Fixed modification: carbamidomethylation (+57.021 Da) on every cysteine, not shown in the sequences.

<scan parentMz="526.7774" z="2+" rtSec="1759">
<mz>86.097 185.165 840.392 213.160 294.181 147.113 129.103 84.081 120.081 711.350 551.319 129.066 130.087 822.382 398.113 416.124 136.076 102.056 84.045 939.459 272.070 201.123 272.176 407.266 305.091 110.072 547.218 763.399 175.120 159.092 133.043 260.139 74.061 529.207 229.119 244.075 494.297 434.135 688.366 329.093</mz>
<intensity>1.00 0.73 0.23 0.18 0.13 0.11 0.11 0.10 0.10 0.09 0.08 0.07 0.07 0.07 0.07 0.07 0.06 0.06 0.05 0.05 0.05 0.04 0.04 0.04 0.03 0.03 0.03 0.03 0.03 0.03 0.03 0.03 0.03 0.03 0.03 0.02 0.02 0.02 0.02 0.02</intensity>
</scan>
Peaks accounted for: 147.113 -> y1+ +K | 294.181 -> y2+ +F | 407.266 -> y3+ +L | 494.297 -> y4+ +S | 551.319 -> y5+ +G | 711.350 -> y6+ +C | 840.392 -> y7+ +E | 939.459 -> y8+ +V | 213.160 -> b2+ +LV | 129.103 -> y1-H2O+ | 130.087 -> y1-NH3+ | 822.382 -> y7-H2O+ | 185.165 -> a2+ | 201.123 -> internal SL | 229.119 -> internal VE | 305.091 -> internal CGS | 434.135 -> internal ECGS | 84.045 -> immonium E-H2O | 84.081 -> immonium K-NH3 | 86.097 -> immonium L/I | 102.056 -> immonium E | 120.081 -> immonium F | 133.043 -> immonium C(cam)
Match: LVECGSLFK (confident, 99%)
Mods: only the fixed ones; Formula: C47H77N11O14S; Share of listed intensity explained: 84%; Bond coverage: 8 of 8; Species: Mus musculus; Precursor neutral mass: 1051.540 Da; Order not shown by the fragments: none

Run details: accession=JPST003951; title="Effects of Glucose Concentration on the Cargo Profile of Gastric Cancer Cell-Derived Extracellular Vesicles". Derived from Mus musculus. Recorded for this sample: strain: GAN-KP gastric cancer cells; material: extracellular vesicles from conditioned medium. Enzyme used for proteolysis: trypsin. Spectra from Q Exactive.